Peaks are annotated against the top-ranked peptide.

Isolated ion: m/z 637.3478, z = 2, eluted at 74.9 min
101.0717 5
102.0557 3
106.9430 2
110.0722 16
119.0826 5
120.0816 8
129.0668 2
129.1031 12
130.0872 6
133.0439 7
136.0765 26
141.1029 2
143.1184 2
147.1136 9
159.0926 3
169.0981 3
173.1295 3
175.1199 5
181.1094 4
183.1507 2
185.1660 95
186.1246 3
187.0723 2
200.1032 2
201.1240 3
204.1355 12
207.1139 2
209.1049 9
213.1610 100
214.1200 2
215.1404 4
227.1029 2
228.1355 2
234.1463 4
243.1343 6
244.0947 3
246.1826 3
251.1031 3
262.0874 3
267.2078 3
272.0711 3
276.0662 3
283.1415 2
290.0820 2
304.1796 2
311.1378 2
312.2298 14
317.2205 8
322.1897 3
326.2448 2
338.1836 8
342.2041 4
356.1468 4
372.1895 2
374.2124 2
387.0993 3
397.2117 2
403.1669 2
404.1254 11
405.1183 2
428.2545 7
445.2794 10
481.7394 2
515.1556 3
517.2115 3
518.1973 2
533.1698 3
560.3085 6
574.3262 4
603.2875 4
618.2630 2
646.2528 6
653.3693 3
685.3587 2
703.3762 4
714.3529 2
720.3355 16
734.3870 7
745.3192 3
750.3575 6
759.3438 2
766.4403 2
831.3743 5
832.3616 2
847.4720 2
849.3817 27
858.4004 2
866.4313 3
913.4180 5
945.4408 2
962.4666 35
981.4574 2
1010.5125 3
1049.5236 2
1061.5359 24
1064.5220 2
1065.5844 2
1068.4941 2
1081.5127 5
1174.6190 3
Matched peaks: y1 at 147.1136, y2 at 204.1355, y3 at 317.2205, y4 at 445.2794, y5 at 560.3085, y6 at 720.3355, y7 at 849.3817, y8 at 962.4666, y8++ at 481.7394, y9 at 1061.5359, y10 at 1174.6190, b2 at 213.1610, b3 at 312.2298, y1-H2O at 129.1031, y1-NH3 at 130.0872, y2-H2O at 186.1246, y4-NH3 at 428.2545, y7-H2O at 831.3743, y7-NH3 at 832.3616, y8-NH3 at 945.4408, a2 at 185.1660, int LE-CO at 215.1404, int LE at 243.1343, int DQ at 244.0947, int EC(cam)-CO at 262.0874, int EC(cam)-H2O at 272.0711, int C(cam)D at 276.0662, int EC(cam) at 290.0820, int LVL at 326.2448, int VLE at 342.2041, int LEC(cam) at 403.1669, int C(cam)DQ at 404.1254, int C(cam)DQL at 517.2115, int LEC(cam)D at 518.1973, int EC(cam)DQ at 533.1698, imm. Q at 101.0717, imm. E at 102.0557, imm. C(cam) at 133.0439
Best candidate: VLVLEC(cam)DQLGK
Confidence in the match: high
Lower-ranked matches: none close
Modifications: carbamidomethylation on C6; Chemical formula: C55H96N14O18S; Calculated mass: 1272.6748 Da; Explained intensity: 67%; Bond coverage: 10 of 10; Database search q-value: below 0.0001; Measured neutral mass: 1272.681 Da
Apparently also in the isolation window: VNSAVVTC(cam)PAYFNDAQR, 3+, precursor 637.98. Ions: y1 at 175.1199, b2 at 214.1200, b4 at 372.1895, y5 at 603.2875, y6 at 750.3575, y7 at 913.4180, y9 at 1081.5127

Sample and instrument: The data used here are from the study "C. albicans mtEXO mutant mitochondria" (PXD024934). Taxonomy: Candida albicans. The protease here was trypsin. For these measurements the instrument was LTQ Orbitrap Elite and fragmentation was done by HCD.